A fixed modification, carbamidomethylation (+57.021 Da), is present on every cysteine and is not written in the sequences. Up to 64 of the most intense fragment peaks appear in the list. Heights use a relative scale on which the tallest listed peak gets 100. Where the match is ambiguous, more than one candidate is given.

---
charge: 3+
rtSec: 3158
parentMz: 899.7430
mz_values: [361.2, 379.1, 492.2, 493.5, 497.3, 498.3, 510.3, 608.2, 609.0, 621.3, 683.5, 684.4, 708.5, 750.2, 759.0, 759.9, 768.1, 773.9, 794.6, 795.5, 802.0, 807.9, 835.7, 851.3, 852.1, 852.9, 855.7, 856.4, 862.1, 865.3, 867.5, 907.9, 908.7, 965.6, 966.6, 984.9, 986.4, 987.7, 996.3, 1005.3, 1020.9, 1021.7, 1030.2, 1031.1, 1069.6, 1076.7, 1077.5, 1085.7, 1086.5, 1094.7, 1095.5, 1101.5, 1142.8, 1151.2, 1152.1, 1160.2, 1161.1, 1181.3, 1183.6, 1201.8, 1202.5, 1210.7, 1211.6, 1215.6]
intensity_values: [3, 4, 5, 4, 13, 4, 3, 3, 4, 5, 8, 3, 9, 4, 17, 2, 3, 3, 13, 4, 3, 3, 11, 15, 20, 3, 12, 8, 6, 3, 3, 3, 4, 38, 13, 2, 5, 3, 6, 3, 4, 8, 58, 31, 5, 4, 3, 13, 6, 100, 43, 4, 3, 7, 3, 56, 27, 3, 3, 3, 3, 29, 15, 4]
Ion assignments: 497.3 = y4, 683.5 = y6, 855.7 = y8, 986.4 = y9, 1101.5 = y10, 1215.6 = y11, 708.5 = y13^2+, 759.0 = y14^2+, 794.6 = y15^2+, 851.3 = y16^2+, 965.6 = y18^2+, 1030.2 = y19^2+, 1094.7 = y20^2+, 1160.2 = y21^2+, 1210.7 = y22^2+, 379.1 = b4, 510.3 = b5, 996.3 = b9, 1085.7 = y20-H2O^2+, 361.2 = b4-H2O, 492.2 = b5-H2O, 621.3 = b6-H2O, 865.3 = b8-H2O, 498.3 = y4 iso1, 684.4 = y6 iso1
Best candidate: GGYTMEEDLNATSLNDMGDSVPKPR (0.99)
Molecular formula: C111H177N31O43S2
Error: +0.5 ppm
Cleavages seen: 15 of 24
Species: Trypanosoma cruzi
Neutral mass: 2696.207 Da
Order not shown by the fragments: G1-Y3, D8-L9, S13-L14, G18-D19, S20-V21, P22-R25

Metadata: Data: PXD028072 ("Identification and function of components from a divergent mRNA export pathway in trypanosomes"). Material from Trypanosoma cruzi Dm28c was analysed. Sample details: strain: Dm28c; treatment: pull-down bait TcSub2. Proteolytic enzyme: trypsin. Instrument | LTQ Orbitrap XL ETD. MS2 resolution: low (0.5 m/z tolerance).